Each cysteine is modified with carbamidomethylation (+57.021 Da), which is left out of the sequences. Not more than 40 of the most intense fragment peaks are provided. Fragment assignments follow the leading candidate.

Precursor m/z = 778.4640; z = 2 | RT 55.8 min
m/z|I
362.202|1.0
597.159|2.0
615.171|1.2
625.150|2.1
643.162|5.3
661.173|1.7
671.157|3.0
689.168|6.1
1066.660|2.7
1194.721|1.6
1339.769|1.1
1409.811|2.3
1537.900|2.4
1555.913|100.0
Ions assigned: [(362.202, "y4"), (1066.660, "b10"), (1194.721, "b11 +Q"), (1409.811, "b14 +SGA"), (1555.913, "precursor")]
Peptide matches:
#1 SLVIRSPSLLQSGAK - toss-up, 60%
Measured neutral mass: 1554.913 Da

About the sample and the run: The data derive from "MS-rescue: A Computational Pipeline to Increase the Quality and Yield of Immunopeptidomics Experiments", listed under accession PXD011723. Species sampled: Homo sapiens. The sample: strain: Jurkat; material: cells; health: T-cell acute lymphoblastic leukemia; treatment: lysis with Triton X-100; dose: 0.113% (w/v); detergent concentration: high relative to critical micelle concentration; extract: HLA class I immunoprecipitation (W6/32); fraction: pooled odd fractions. These are peptides measured without any protease digest. Instrument: Orbitrap Fusion Lumos.